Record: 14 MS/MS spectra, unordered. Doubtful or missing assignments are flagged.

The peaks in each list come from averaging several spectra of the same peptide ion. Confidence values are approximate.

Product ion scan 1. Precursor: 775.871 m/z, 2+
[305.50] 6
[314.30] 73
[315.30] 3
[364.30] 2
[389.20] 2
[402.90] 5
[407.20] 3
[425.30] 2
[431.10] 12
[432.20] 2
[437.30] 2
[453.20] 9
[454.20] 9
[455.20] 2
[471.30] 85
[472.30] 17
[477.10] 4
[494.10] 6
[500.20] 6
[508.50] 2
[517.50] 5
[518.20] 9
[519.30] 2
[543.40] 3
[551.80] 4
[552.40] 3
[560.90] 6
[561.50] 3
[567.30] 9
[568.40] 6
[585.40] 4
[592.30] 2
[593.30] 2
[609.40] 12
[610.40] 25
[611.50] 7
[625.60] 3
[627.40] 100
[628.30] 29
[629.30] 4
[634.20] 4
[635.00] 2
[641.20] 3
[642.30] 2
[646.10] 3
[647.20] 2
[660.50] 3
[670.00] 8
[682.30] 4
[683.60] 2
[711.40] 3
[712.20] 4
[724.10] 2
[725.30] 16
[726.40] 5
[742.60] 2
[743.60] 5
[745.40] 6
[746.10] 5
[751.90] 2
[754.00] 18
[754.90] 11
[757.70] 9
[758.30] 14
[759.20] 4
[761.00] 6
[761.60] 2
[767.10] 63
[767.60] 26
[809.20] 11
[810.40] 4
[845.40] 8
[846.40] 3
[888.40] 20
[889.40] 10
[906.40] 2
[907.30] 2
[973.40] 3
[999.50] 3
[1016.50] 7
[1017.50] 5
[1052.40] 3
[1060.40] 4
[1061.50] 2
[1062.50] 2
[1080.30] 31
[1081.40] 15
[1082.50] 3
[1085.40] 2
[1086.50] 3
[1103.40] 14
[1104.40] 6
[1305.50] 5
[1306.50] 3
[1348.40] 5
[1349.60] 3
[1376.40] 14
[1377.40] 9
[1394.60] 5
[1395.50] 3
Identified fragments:
471.30: y4+
627.40: y5+
431.10: b4+
518.20: b5+
646.10: b6+
809.20: b7+
1080.30: b9+
1305.50: b11+
1376.40: b12+
454.20: y4-NH3+
609.40: y5-H2O+
725.30: y6-NH3+
888.40: y7-NH3+
1103.40: y9-NH3+
500.20: b5-H2O+
906.40: b8-H2O+
1062.50: b9-H2O+
453.20: y4-H2O+ or y7++
767.10: parent-H2O++
767.60: parent-NH3++
432.20: b4+ M+1
455.20: y4-NH3+ M+1
472.30: y4+ M+1
519.30: b5+ M+1
628.30: y5+ M+1
726.40: y6-NH3+ M+1
889.40: y7-NH3+ M+1
1081.40: b9+ M+1
1104.40: y9-NH3+ M+1
1306.50: b11+ M+1
1377.40: b12+ M+1
Likeliest peptide: Q(-17.03)TAFSQYDRPQAR
Probability: 99%
Competing matches: none close
Species: Escherichia coli | Residues the ladder does not order: Q1-F4, P10-Q11

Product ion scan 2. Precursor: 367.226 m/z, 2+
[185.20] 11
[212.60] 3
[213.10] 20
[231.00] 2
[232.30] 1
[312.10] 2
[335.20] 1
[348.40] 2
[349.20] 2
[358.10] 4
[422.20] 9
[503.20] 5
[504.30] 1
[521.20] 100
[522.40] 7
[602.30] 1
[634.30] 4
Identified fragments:
335.20: y3+
422.20: y4+
521.20: y5+
634.30: y6+
213.10: b2+
231.00: y2-NH3+
503.20: y5-H2O+
185.20: a2+
358.10: parent-H2O++
Likeliest peptide: VLVSSTK
Probability: 99%
Competing matches: none close
Species: Escherichia coli | Residues the ladder does not order: S5-K7

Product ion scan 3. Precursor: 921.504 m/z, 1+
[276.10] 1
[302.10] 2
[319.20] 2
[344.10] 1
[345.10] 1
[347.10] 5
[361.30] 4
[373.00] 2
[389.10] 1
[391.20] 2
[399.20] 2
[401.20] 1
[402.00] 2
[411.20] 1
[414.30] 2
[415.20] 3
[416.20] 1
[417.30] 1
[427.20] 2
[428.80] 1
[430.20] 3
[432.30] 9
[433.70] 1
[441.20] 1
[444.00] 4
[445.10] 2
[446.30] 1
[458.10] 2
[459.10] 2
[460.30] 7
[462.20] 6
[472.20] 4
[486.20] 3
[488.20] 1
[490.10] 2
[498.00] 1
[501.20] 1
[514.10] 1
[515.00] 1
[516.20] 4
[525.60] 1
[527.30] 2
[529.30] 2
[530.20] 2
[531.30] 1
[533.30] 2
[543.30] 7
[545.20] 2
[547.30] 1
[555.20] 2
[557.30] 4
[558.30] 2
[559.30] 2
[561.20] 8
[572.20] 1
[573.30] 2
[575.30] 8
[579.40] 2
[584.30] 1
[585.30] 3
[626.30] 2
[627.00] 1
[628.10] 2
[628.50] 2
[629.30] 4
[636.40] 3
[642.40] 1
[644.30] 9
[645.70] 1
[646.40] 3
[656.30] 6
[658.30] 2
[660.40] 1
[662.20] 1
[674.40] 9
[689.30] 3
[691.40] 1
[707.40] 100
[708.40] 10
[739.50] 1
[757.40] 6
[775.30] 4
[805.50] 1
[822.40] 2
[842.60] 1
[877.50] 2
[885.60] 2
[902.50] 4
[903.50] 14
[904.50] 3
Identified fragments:
432.30: y4+
707.40: y7+
561.20: b6+
674.40: b7+
472.20: b5-H2O+
543.30: b6-H2O+
757.40: b8-H2O+
903.50: parent-H2O+
708.40: y7+ M+1
Likeliest peptide: VDAGFAITK
Probability: 99%
Competing matches: none close
Species: Escherichia coli | Residues the ladder does not order: V1-D2, A3-F5, T8-K9

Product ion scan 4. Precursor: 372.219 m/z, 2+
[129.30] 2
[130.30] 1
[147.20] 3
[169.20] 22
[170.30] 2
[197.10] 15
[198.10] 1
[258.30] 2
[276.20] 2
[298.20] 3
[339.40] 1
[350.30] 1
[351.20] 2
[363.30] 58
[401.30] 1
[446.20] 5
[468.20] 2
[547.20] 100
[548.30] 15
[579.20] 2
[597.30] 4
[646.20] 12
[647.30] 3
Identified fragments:
147.20: y1+
446.20: y4+
547.20: y5+
646.20: y6+
197.10: b2+
298.20: b3+
468.20: b5+
597.30: b6+
258.30: y2-H2O+
579.20: b6-H2O+
169.20: a2+
363.30: parent-H2O++
548.30: y5+ M+1
647.30: y6+ M+1
Likeliest peptide: PVTAVEK
Probability: 99%
Competing matches: none close
Species: Escherichia coli | Residues the ladder does not order: A4-V5

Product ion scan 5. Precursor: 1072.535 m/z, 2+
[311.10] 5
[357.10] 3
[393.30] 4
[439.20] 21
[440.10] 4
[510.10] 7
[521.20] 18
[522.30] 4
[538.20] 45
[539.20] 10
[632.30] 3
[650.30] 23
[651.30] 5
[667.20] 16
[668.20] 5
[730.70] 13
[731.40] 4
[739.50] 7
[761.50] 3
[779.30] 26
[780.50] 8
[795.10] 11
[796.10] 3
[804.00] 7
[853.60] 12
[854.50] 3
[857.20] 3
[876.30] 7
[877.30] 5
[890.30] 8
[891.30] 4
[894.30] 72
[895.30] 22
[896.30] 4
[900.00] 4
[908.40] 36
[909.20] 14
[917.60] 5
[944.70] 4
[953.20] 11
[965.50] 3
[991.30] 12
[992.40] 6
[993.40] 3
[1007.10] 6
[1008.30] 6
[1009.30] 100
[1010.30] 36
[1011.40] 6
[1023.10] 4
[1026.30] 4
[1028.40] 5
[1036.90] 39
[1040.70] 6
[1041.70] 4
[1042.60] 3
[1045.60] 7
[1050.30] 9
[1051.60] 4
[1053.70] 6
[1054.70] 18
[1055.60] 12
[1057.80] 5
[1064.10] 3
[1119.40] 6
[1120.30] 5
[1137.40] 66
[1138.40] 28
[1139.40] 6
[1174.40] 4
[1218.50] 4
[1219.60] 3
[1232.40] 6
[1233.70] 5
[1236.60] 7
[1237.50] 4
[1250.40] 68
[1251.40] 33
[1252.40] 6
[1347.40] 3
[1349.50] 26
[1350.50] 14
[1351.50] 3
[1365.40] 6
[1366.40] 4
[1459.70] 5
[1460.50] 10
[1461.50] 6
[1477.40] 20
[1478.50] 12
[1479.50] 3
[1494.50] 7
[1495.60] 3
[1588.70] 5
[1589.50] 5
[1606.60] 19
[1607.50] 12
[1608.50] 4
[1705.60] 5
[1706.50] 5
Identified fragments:
393.30: y3+
650.30: y5+
779.30: y6+
908.40: y7+
1009.30: y8+
1137.40: y9+
1250.40: y10+
1349.50: y11+
853.60: y14++
953.20: y16++
311.10: b3+
439.20: b4+
538.20: b5+
667.20: b6+
795.10: b7+
894.30: b8+
1236.60: b11+
1494.50: b13+
632.30: y5-H2O+
890.30: y7-H2O+
991.30: y8-H2O+
1119.40: y9-H2O+
1459.70: y12-H2O+
1460.50: y12-NH3+
1588.70: y13-H2O+
876.30: b8-H2O+
1218.50: b11-H2O+
510.10: a5+
521.20: y4+ or b5-NH3+
1477.40: y12+ or b13-NH3+
1606.60: y13+ or b14-NH3+
440.10: b4+ M+1
539.20: b5+ M+1
651.30: y5+ M+1
668.20: b6+ M+1
796.10: b7+ M+1
895.30: b8+ M+1
1010.30: y8+ M+1
1120.30: y9-H2O+ M+1
1138.40: y9+ M+1
1237.50: b11+ M+1
1251.40: y10+ M+1
1350.50: y11+ M+1
1461.50: y12-NH3+ M+1
1495.60: b13+ M+1
1589.50: y13-H2O+ M+1
Likeliest peptide: Q(-17.03)QAQVEQVLKTEEEQFAR
Probability: 99%
Competing matches: none close
Species: Escherichia coli | Residues the ladder does not order: Q1-Q2, E14-Q15, F16-R18

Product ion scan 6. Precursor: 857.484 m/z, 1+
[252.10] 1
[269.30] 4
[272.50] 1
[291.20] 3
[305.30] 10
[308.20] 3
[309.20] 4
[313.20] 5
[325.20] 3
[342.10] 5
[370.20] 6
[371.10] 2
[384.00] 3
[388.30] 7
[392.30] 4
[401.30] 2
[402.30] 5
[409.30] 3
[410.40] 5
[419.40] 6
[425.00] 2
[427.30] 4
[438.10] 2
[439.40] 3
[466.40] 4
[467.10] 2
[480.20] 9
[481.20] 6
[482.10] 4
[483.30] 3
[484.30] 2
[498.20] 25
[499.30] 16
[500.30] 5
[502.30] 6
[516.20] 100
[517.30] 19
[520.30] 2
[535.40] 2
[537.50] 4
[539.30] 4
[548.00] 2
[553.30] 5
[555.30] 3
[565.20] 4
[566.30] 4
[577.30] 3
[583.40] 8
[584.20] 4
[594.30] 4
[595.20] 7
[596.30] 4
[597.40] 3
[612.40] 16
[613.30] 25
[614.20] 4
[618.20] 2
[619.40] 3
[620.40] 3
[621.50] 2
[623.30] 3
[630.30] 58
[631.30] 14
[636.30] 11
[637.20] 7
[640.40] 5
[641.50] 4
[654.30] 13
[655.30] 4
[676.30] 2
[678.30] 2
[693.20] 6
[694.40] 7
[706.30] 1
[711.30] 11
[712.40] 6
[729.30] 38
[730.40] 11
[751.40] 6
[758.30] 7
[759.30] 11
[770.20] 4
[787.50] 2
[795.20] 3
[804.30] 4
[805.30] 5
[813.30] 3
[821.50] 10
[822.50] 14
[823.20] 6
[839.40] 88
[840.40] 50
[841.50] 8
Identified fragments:
516.20: y5+
630.30: y6+
654.30: b6+
711.30: b7+
498.20: y5-H2O+
636.30: b6-H2O+
839.40: parent-H2O+
517.30: y5+ M+1
631.30: y6+ M+1
655.30: b6+ M+1
712.40: b7+ M+1
Likeliest peptide: VKNPNTGK
Probability: 99%
Competing matches: none close
Species: Escherichia coli | Residues the ladder does not order: V1-K2, P4-T6

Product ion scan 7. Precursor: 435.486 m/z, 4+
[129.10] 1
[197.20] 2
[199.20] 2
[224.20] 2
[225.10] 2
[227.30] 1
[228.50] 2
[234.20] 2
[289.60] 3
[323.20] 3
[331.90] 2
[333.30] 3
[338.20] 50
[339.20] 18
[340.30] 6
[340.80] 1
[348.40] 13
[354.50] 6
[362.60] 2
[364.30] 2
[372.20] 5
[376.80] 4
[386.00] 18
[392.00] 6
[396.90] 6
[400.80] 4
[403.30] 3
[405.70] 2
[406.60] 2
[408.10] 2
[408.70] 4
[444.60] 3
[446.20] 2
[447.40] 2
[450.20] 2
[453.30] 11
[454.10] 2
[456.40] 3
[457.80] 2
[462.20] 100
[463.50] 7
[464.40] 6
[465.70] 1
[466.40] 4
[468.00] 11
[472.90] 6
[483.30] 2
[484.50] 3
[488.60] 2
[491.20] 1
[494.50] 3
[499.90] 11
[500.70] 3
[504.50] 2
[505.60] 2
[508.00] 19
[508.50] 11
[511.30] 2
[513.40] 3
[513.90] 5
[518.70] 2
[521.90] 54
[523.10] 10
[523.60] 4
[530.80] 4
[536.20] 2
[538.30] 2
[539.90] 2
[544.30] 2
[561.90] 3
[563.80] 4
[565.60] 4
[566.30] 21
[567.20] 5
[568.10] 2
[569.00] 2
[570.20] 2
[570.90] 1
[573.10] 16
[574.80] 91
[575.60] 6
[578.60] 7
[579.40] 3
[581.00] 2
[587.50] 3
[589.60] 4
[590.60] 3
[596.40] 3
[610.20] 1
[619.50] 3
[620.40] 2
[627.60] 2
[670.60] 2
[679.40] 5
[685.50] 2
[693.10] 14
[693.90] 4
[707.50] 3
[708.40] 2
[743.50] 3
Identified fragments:
338.20: y2+
453.30: y3+
566.30: y4+
679.40: y5+
508.50: y8++
573.10: y9++
462.20: b8++
468.00: b12+++
521.90: b9-H2O++
454.10: y3+ M+1
567.20: y4+ M+1
Likeliest peptide: QLKPQEAQHLLDYR
Probability: 99%
Competing matches: none close
Species: Escherichia coli | Residues the ladder does not order: Q1-Q5, A7-Q8, Y13-R14

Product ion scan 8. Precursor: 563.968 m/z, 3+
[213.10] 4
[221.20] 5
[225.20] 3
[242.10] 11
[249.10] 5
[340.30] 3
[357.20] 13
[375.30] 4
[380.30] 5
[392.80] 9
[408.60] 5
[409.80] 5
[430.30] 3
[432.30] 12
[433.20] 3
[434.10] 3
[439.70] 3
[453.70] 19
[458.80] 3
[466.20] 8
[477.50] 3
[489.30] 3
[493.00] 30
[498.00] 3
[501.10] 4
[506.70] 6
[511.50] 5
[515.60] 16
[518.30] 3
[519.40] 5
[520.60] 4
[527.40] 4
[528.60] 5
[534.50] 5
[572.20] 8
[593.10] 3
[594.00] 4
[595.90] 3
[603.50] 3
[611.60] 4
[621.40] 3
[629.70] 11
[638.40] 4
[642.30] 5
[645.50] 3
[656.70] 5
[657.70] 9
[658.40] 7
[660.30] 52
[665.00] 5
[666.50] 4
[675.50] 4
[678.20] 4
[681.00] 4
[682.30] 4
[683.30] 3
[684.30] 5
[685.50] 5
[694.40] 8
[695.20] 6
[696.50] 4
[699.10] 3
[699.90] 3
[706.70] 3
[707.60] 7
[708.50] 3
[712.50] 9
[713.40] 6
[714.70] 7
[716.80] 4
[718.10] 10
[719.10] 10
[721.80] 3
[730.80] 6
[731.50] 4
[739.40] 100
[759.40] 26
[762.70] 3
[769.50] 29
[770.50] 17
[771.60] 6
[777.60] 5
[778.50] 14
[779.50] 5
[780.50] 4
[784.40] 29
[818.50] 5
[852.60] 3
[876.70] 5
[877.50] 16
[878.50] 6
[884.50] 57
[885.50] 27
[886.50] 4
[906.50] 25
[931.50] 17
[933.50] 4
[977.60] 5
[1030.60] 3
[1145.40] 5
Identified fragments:
375.30: y3+
432.30: y4+
660.30: y6+
759.40: y7+
906.50: y8+
453.70: y8++
977.60: y9+
489.30: y9++
739.40: y14++
213.10: b2+
784.40: b8+
392.80: b8++
931.50: b9+
466.20: b9++
629.70: b12++
357.20: y3-H2O+ or b7++
433.20: y4+ M+1
Likeliest peptide: VLPGM(+15.99)QAAFVDIGLDK
Probability: 99%
Competing matches: none close
Species: Escherichia coli | Residues the ladder does not order: V1-L2, P3-A7, D11-I12, L14-K16

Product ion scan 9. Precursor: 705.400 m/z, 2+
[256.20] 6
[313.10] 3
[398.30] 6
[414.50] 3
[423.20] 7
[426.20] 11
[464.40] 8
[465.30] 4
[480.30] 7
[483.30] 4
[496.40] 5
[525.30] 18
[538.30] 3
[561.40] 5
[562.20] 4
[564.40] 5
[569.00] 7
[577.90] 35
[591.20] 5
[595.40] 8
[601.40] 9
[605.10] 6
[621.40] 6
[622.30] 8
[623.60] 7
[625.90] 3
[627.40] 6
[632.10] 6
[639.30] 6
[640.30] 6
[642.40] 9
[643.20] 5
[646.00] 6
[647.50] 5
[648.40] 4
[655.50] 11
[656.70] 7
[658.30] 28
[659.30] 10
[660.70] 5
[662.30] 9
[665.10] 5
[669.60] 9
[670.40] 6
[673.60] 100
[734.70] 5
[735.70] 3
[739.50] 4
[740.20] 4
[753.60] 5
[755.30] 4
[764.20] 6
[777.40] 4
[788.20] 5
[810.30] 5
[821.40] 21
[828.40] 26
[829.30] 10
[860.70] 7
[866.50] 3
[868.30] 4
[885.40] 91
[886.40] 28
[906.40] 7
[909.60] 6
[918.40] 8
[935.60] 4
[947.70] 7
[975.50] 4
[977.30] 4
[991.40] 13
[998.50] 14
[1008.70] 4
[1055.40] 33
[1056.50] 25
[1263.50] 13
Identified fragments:
601.40: y5+
658.30: y6+
828.40: y8+
885.40: y9+
998.50: y10+
1055.40: y11+
577.90: y12++
627.40: y13++
256.20: b3+
525.30: b6+
639.30: b8+
564.40: b7-H2O+
621.40: b8-H2O+
622.30: b8-NH3+
659.30: y6+ M+1
829.30: y8+ M+1
886.40: y9+ M+1
1056.50: y11+ M+1
Likeliest peptide: VGVVGIGGLGHM(+15.99)GIK
Probability: 99%
Competing matches: none close
Species: Escherichia coli | Residues the ladder does not order: V1-G2, H11-K15

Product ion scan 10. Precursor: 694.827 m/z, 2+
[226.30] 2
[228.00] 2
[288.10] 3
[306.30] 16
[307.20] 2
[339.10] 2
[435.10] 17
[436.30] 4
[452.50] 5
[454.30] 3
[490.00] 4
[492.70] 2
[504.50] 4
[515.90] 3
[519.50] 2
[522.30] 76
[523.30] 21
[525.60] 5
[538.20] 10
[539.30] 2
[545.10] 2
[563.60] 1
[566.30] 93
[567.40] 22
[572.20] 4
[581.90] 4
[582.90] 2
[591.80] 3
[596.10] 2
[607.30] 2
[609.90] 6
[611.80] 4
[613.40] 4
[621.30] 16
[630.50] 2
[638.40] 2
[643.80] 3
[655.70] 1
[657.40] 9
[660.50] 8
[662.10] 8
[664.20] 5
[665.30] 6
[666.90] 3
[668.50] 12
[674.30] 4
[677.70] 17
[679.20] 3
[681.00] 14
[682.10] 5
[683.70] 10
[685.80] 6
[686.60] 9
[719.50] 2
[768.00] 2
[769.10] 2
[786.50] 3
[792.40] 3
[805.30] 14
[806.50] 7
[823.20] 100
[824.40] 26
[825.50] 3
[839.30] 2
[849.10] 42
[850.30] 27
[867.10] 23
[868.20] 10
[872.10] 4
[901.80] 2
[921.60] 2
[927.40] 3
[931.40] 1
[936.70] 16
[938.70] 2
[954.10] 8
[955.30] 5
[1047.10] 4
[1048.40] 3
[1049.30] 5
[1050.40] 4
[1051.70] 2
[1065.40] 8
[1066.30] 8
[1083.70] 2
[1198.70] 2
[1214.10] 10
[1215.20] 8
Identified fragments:
306.30: y2+
522.30: y4+
621.30: y5+
823.20: y7+
339.10: b3+
566.30: b5+
288.10: y2-H2O+
805.30: y7-H2O+
664.20: b6-NH3+
1065.40: b10-H2O+
538.20: a5+
435.10: y3+ or b4-H2O+
686.60: parent-NH3++
523.30: y4+ M+1
567.40: b5+ M+1
Likeliest peptide: Q(-17.03)NLNIDSVSEMR
Probability: 99%
Competing matches: none close
Species: Escherichia coli | Residues the ladder does not order: Q1-L3, N4-I5, D6-S7, S9-E10, M11-R12

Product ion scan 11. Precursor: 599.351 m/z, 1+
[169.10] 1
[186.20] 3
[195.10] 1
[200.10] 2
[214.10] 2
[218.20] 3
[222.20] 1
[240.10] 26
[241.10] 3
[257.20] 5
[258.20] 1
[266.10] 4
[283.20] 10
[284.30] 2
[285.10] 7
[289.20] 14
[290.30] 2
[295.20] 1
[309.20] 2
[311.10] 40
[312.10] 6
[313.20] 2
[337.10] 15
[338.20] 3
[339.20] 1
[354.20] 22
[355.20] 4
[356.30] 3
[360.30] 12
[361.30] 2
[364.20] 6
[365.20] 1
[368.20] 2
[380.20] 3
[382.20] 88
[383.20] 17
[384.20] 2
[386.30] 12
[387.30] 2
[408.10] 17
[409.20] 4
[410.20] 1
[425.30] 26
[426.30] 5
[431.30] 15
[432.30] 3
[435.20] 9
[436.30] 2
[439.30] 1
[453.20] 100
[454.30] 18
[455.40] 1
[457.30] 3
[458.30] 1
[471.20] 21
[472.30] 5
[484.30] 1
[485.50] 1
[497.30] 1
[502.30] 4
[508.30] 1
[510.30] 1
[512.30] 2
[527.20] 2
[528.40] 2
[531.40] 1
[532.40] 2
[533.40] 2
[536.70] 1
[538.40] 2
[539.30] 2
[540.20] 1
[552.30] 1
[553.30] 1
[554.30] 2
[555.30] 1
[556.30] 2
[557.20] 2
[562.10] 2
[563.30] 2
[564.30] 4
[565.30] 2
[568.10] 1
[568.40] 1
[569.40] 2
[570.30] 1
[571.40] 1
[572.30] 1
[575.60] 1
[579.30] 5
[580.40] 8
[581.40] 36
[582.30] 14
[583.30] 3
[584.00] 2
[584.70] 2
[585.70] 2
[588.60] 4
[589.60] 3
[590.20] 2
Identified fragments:
289.20: y3+
360.30: y4+
431.30: y5+
240.10: b3+
311.10: b4+
382.20: b5+
453.20: b6+
435.20: b6-H2O+
283.20: a4+
354.20: a5+
425.30: a6+
581.40: parent-H2O+
361.30: y4+ M+1
383.20: b5+ M+1
432.30: y5+ M+1
436.30: b6-H2O+ M+1
454.30: b6+ M+1
Likeliest peptide: PAAAAAK
Probability: 99%
Competing matches: none close
Species: Escherichia coli | Residues the ladder does not order: P1-A2

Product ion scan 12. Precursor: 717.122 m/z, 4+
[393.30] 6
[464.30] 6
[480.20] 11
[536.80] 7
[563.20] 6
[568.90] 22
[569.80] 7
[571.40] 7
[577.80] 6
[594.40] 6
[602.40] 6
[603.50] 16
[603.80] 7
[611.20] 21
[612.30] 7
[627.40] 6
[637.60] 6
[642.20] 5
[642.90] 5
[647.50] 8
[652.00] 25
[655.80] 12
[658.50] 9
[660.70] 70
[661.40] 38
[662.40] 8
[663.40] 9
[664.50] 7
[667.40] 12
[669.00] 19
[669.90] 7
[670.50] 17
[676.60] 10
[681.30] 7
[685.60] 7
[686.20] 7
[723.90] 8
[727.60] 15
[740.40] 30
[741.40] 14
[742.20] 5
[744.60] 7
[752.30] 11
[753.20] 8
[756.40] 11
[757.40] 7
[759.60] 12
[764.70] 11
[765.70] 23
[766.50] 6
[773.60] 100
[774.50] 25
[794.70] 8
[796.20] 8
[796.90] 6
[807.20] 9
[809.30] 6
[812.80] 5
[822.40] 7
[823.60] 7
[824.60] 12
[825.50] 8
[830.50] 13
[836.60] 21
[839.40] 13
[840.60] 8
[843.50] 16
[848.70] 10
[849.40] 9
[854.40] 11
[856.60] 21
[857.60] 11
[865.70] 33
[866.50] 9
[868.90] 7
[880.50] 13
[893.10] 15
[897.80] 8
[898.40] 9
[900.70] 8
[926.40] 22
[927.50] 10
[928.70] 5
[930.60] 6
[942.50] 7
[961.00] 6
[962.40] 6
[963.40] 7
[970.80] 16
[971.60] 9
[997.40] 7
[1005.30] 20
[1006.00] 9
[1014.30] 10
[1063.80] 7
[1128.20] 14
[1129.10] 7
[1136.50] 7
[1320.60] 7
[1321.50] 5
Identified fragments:
393.30: y3+
480.20: y4+
611.20: y5+
740.40: y6+
839.40: y7+
926.40: y8+
1136.50: y10+
1320.60: y12+
830.50: y15++
930.60: y17++
773.60: b14++
865.70: b16++
970.80: b18++
1014.30: b19++
1063.80: b20++
1128.20: b21++
660.70: b12++ or y12++
741.40: y6+ M+1
840.60: y7+ M+1
927.50: y8+ M+1
1321.50: y12+ M+1
Likeliest peptide: VQQM(+15.99)IHPGVEALLLPSPISVEMSAM(+15.99)R
Probability: 75%
Competing matches: VQQM(+15.99)IHPGVEALLLPSPISVEM(+15.99)SAMR [20%]
The site of the modification is ambiguous.
Species: Escherichia coli

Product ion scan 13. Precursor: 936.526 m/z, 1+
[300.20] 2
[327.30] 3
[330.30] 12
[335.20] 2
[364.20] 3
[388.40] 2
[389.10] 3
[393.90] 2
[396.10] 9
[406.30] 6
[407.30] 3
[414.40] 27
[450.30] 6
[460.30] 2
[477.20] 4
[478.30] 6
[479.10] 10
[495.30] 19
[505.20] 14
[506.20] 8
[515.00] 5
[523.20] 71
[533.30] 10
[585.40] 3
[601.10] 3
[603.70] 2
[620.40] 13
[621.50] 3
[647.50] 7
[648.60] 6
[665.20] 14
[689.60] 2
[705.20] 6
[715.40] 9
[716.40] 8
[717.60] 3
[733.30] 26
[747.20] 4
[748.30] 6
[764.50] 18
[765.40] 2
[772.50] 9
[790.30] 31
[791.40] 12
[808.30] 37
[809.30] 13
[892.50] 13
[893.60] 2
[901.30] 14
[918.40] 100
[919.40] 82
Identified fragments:
414.40: y4+
665.20: y6+
764.50: y7+
523.20: b5+
620.40: b6+
733.30: b7+
790.30: b8+
505.20: b5-H2O+
715.40: b7-H2O+
772.50: b8-H2O+
495.30: a5+
918.40: parent-H2O+
621.50: b6+ M+1
765.40: y7+ M+1
791.40: b8+ M+1
Likeliest peptide: TAVNHPLGK
Probability: 99%
Competing matches: none close
Species: Escherichia coli | Residues the ladder does not order: T1-A2, N4-H5

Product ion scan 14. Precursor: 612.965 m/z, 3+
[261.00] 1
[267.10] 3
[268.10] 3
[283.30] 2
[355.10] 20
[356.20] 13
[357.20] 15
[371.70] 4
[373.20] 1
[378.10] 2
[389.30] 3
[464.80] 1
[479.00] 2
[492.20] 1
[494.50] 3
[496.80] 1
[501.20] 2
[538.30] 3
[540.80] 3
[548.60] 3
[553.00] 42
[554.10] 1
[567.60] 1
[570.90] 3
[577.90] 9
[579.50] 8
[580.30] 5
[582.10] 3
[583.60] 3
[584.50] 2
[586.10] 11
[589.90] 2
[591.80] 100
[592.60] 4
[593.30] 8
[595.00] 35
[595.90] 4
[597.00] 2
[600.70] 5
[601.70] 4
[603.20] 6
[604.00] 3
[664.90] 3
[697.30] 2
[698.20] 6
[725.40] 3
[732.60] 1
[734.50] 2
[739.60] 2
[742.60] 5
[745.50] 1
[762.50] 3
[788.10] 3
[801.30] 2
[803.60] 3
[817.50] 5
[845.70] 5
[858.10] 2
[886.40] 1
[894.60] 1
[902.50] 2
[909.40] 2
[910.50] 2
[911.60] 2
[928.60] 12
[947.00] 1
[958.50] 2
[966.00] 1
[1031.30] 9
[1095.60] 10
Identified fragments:
389.30: y4+
742.60: y7+
928.60: y9+
538.30: y10++
595.00: y11++
762.50: b6+
1095.60: b9+
548.60: b9++
817.50: b14++
Likeliest peptide: RWTGM(+15.99)NFGEKPQQGGK
Probability: 99%
Competing matches: none close
Species: Escherichia coli | Residues the ladder does not order: R1-M5, G8-E9, K10-Q12, Q13-G14, G15-K16

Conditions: The sample was prepared from Escherichia coli. The method of fragmentation was CID. The fragment scans are low resolution (about ±0.5 m/z).